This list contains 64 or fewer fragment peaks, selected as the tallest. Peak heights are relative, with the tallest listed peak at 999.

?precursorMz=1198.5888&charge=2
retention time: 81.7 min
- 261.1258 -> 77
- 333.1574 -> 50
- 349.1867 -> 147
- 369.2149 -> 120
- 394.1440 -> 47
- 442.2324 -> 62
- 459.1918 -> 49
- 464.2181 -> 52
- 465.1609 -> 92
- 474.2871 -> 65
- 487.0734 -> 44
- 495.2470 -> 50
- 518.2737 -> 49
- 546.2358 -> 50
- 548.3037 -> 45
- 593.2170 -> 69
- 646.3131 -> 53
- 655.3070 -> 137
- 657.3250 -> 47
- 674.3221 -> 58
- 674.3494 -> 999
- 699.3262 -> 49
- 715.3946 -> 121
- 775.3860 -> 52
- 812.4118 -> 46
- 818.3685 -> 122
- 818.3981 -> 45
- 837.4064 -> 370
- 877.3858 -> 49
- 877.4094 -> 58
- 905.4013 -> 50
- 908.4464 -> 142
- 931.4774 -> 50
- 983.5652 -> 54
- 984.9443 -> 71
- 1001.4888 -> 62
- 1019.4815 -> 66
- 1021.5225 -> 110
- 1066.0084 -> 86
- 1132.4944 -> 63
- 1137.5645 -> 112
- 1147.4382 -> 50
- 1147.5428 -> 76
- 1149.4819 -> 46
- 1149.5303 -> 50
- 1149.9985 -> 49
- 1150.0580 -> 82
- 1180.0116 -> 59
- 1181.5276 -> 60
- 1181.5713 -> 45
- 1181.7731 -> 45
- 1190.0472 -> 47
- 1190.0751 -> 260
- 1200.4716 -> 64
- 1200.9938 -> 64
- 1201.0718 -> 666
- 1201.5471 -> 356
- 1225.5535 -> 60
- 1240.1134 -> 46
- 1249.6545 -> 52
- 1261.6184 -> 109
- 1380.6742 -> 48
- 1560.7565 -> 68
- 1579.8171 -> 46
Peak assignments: y3 349.1867; y4 464.2181; y6 674.3494; y7 837.4064; y8 908.4464; y9 1021.5225; y11 1249.6545; b4 369.2149; b7 655.3070; b8 818.3685; b9 905.4013; b11 1147.5428; y6-NH3 657.3250; a9 877.4094; prec-NH3(2+) 1190.0751; internal YP 261.1258
Sequences that fit:
1. VPATGNDYSLEIDLAYPIDSSR (near certain, 99%)
Chemical formula: C105H162N26O38; Monoisotopic mass: 2395.1543 Da; Precursor error: +3.6 ppm; Bonds covered: 11 of 21; Precursor neutral mass: 2395.163 Da

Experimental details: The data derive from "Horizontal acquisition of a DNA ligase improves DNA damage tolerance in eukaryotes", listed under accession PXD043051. Taxon: Adineta vaga. The sample: material: whole animal soluble protein extract. Cleaved with trypsin. Acquired on timsTOF Pro.